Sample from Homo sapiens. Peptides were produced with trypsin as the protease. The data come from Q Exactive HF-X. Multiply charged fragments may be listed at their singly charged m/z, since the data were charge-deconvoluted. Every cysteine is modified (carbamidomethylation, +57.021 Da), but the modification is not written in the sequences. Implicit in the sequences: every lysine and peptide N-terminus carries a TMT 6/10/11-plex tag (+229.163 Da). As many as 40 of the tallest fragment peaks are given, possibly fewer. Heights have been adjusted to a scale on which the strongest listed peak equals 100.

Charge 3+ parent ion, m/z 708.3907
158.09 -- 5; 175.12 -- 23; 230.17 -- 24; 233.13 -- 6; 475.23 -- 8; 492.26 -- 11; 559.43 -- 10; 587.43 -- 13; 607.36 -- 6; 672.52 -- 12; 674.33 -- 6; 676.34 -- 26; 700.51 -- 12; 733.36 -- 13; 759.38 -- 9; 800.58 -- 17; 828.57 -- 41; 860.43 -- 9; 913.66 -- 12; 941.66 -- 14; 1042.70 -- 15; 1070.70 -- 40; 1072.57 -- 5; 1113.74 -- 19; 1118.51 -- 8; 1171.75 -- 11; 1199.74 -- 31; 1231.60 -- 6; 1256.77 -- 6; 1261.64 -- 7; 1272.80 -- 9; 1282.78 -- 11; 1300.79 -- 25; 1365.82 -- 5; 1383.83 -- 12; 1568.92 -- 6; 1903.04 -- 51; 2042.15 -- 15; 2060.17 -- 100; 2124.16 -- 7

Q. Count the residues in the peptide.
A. It has 14 residues.

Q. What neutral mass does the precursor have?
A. Using (m/z − 1.00728) × 3, the mass is 2122.150 Da.

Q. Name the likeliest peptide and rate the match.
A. KLQLEETM(+15.99)PSPYGR (confidence 0.99)

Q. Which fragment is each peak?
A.
ion	m/z
y1-NH3	158.09
y1	175.12
cleaved tag	230.17
y4-NH3	475.23
y4	492.26
a1	559.43
b1	587.43
a2	672.52
y6	676.34
b2	700.51
y7-CH4SO	759.38
a3	800.58
b3	828.57
y8-CH4SO	860.43
a4	913.66
b4	941.66
a5	1042.70
b5	1070.70
y10-CH4SO	1118.51
a6	1171.75
b6	1199.74
y11-CH4SO	1231.60
a7	1272.80
b7-H2O	1282.78
b7	1300.79
b8-CH4SO	1383.83

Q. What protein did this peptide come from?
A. DNA topoisomerase 2-beta (TOP2B, Q02880), residues 1227 to 1240.

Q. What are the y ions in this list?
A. y1, y4 and y6.